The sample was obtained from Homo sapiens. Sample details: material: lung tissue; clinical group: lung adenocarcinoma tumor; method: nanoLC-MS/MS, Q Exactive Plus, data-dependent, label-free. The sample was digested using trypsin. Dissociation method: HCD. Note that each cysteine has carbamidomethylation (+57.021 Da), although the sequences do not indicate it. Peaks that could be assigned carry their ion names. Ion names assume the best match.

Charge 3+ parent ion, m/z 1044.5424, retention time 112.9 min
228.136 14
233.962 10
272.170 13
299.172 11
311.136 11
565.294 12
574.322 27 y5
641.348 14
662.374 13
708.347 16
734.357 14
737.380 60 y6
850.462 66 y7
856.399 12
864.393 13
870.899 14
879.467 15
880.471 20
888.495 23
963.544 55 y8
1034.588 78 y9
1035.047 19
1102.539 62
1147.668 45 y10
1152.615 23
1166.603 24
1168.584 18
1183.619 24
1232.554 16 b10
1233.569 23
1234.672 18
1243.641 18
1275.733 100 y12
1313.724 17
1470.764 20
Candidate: NKDQEVNFQEYVTFLGALALIYNEALK picked at isotope +1
Match confidence: good, 90%
Modifications: none | Theoretical neutral mass: 3129.6023 Da | Intensity explained: 48% | Protein's organism: Homo sapiens